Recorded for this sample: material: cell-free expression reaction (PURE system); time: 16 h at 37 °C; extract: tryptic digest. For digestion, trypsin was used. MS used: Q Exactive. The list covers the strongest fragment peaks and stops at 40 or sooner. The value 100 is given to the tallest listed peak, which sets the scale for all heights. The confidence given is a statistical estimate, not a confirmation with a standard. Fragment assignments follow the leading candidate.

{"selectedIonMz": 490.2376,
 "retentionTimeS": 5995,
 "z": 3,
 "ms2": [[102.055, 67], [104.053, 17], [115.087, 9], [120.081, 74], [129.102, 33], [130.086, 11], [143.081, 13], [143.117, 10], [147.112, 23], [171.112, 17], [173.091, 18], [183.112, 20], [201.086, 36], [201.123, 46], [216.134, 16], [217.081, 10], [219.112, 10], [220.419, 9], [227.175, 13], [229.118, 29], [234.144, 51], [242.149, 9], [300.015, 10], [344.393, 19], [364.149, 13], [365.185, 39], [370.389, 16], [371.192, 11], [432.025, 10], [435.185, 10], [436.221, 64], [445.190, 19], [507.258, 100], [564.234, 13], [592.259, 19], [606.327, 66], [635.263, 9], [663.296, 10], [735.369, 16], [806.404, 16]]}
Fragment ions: y1 +K (147.112); y2 +S (234.144); y3 +M (365.185); y4 +A (436.221); y5 +A (507.258); y6 +V (606.327); y7 +E (735.369); y8 +A (806.404); b2 +VE (229.118); b4 +TD (445.190); b5 +F (592.259); b6 +A (663.296); y1-H2O (129.102); y1-NH3 (130.086); y2-H2O (216.134); a2 (201.123); AA-CO internal (115.087); AA internal (143.081); VA-CO internal (143.117); VA internal (171.112); AE-CO internal (173.091); AE internal (201.086); TD internal (217.081); FA internal (219.112); VAA internal (242.149); TDF internal (364.149); AAEV internal (371.192); TDFA internal (435.185); Imm-E (102.055); Imm-M (104.053); Imm-F (120.081)
Top candidate: VETDFAAEVAAMSK, probability 99%
Formula: C63H101N15O23S
Theoretical neutral mass: 1467.6915 Da
Share of listed intensity explained: 88%
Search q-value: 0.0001
Protein: Elongation factor Ts (tsf, P0A6P3)
Residues: 268-281
Neutral mass: 1467.691 Da